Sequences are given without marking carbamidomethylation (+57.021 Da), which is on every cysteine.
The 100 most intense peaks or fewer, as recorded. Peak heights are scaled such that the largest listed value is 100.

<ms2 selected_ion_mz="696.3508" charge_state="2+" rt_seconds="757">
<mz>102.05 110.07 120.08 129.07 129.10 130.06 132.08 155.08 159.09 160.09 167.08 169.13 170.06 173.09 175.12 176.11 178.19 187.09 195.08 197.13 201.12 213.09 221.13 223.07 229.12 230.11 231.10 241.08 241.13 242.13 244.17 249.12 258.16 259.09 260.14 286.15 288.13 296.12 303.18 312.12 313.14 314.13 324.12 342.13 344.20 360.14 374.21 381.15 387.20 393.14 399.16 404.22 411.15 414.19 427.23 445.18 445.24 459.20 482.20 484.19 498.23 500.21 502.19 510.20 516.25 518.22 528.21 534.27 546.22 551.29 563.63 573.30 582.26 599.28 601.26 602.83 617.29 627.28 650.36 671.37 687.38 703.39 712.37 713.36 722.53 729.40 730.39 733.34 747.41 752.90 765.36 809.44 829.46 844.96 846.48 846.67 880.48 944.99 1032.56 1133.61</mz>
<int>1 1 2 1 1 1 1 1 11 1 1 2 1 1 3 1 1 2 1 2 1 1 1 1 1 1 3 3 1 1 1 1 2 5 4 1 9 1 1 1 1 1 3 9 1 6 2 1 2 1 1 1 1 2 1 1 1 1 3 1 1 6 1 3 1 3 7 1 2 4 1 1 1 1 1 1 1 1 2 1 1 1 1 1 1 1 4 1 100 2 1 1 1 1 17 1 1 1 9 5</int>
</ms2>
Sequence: EETWVPVFTQR
Probability: 99%
Modifications: none
Formula: C64H94N16O19
Theoretical neutral mass: 1390.6881 Da
Mass error: -0.8 ppm
Share of listed intensity explained: 80%
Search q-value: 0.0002
Observed mass: 1390.687 Da
Residues the ladder does not order: none
Fragment assignments:
y6: 747.41
y7: 846.48
imm(W): 159.09
y8: 1032.56
int(TW): 288.13
b3-H2O: 342.13
b4-H2O: 528.21
b3: 360.14
y9: 1133.61
b2: 259.09
y6-NH3: 730.39
y4: 551.29
int(TW-CO): 260.14
a2: 231.10
y1: 175.12
b2-H2O: 241.08
a4: 518.22
y3-NH3: 387.20
imm(F): 120.08
y5: 650.36
int(VP): 197.13
y6++: 374.21
int(VP-CO): 169.13
b4: 546.22
y3: 404.22
y6-H2O: 729.40
y4-NH3: 534.27
int(PVF): 344.20
b5-H2O: 627.28
y2-NH3: 286.15
a1: 102.05
int(FT-CO): 221.13
int(PVFT): 445.24
int(ETWV): 516.25
y7-NH3: 829.46
int(TQ): 230.11
y2: 303.18
imm(W) 13C: 160.09
int(FT): 249.12
int(PVFTQ): 573.30

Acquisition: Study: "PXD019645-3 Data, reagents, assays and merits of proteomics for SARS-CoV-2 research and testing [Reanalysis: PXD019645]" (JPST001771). Conditions of this sample: material: cells. The sample was digested using trypsin. Spectra were acquired on Orbitrap Fusion Lumos.